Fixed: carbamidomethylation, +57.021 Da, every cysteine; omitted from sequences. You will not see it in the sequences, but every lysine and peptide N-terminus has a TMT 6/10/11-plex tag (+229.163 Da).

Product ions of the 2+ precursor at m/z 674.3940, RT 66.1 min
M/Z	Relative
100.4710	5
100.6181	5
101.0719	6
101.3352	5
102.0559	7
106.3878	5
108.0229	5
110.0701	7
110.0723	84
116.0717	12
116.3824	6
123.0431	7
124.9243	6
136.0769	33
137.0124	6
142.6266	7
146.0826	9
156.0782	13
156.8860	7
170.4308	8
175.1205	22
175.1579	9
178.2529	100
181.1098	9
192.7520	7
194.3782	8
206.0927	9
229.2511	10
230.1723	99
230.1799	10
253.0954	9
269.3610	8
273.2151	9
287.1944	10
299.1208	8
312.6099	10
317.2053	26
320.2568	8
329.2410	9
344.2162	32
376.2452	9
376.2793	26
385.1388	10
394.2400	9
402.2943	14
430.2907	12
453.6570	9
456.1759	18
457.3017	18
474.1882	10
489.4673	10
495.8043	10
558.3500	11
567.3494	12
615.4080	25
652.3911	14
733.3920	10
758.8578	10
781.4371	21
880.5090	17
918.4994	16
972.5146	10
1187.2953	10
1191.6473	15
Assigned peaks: 102.0559: Imm-E | 110.0723: Imm-H | 230.1723: cleaved tag | 317.2053: b1+ | 376.2793: y1+ | 402.2943: a2+ | 430.2907: b2+ | 567.3494: b3+ | 652.3911: y3+ | 781.4371: y4+ | 918.4994: y5+ | 972.5146: b6+
Candidate: SIHEFEK 0.90
Modified residues: only the fixed ones
Molecular formula: C56[13C]8H100N12[15N]2O17
Theoretical neutral mass: 1346.7600 Da
Precursor mass error: +10.0 ppm
Intensity explained: 35%
Organism: Desulfitobacterium hafniense
Precursor neutral mass: 1346.773 Da

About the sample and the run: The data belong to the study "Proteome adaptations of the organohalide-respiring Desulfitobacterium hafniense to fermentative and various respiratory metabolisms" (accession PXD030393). Sample origin: Desulfitobacterium hafniense DCB-2. Recorded for this sample: strain: DCB-2; material: cells; extract: OFF-Gel peptide fraction; fraction: 05. Protein digestion was performed with trypsin. The peptide ions were fragmented by HCD; the mass spectrometer was Orbitrap Fusion Lumos.